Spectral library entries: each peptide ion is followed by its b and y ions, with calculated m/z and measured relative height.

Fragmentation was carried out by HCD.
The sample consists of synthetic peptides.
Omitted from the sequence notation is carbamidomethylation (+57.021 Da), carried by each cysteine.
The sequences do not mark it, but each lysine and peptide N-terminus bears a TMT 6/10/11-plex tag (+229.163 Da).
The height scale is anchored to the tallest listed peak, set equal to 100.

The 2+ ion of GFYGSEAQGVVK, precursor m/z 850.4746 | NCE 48
287.192 100 b1
376.276 63 y1
434.260 70 b2
475.344 27 y2
574.413 5 y3
597.323 24 b3
631.434 12 y4
654.345 26 b4
741.377 22 b5
759.493 2 y5
830.530 2 y6
870.419 32 b6
941.457 12 b7
1069.515 9 b8
1126.537 8 b9

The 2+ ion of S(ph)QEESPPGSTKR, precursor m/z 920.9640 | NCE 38
175.119 37 y1
397.169 20 b1
486.295 21 y7²⁺
529.811 15 y8²⁺
532.377 16 y2
594.333 12 y9²⁺
633.424 7 y3
654.270 13 b3
720.457 6 y4
722.883 13 y11²⁺
777.478 10 y5
783.312 16 b4
870.344 6 b5
874.531 27 y6
971.584 100 y7
1058.616 52 y8
1187.658 22 y9
1316.701 10 y10

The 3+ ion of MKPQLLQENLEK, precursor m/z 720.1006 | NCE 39
359.738 26 b2²⁺
361.211 16 b1
376.276 52 y1
408.264 4 b3²⁺
472.294 100 b4²⁺
505.318 47 y2
528.836 85 b5²⁺
585.378 53 b6²⁺
618.402 23 y3
649.407 40 b7²⁺
713.928 24 b8²⁺
718.469 22 b2
732.445 31 y4
770.950 20 b9²⁺
827.492 5 b10²⁺
861.488 26 y5
892.013 3 b11²⁺
899.546 6 y11²⁺
943.580 10 b4
989.547 16 y6
1056.664 7 b5
1102.631 10 y7
1169.748 5 b6
1215.715 3 y8
1440.826 4 y10